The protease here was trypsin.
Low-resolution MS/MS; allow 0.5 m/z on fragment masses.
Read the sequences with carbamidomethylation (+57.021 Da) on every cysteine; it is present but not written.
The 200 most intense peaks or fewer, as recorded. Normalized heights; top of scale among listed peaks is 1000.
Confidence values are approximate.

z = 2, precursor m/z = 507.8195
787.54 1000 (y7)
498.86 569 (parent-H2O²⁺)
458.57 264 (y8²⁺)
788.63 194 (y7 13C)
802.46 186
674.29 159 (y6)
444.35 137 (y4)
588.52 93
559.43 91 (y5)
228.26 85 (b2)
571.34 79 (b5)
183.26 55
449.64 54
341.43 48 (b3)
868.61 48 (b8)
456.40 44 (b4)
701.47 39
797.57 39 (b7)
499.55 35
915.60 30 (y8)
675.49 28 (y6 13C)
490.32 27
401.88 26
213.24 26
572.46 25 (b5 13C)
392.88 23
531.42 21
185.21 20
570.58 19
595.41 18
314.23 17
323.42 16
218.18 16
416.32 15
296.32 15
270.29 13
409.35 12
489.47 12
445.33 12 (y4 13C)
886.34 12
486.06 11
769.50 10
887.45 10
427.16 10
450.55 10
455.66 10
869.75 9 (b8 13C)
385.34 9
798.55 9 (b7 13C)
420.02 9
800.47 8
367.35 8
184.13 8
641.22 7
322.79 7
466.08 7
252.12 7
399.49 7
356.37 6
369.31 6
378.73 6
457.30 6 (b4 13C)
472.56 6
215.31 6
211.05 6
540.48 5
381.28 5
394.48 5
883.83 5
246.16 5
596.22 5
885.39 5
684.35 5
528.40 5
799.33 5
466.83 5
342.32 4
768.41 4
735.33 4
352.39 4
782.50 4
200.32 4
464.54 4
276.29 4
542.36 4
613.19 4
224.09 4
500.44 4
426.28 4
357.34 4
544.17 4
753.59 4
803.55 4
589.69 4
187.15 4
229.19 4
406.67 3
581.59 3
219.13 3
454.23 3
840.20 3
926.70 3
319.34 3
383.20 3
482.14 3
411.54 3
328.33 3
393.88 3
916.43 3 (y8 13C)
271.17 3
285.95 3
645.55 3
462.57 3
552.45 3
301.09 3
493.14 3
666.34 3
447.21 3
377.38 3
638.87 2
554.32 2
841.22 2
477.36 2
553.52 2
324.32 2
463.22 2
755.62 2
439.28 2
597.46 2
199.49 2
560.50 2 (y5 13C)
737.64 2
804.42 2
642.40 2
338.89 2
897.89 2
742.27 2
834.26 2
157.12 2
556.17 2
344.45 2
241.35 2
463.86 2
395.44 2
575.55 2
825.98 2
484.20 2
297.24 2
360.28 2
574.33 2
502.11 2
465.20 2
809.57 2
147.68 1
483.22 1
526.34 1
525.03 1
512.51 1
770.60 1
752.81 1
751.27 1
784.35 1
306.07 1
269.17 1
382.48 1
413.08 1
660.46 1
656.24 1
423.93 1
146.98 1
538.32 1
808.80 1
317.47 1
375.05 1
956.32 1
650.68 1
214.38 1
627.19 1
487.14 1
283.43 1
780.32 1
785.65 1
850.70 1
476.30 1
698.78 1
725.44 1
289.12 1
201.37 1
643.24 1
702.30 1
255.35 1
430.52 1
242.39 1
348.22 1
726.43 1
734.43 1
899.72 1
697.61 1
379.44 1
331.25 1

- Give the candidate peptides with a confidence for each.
  VKIDDLIAK, 90%

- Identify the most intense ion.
  The ion y7 accounts for m/z 787.54: the last 7 residues (IDDLIAK), charge 1+.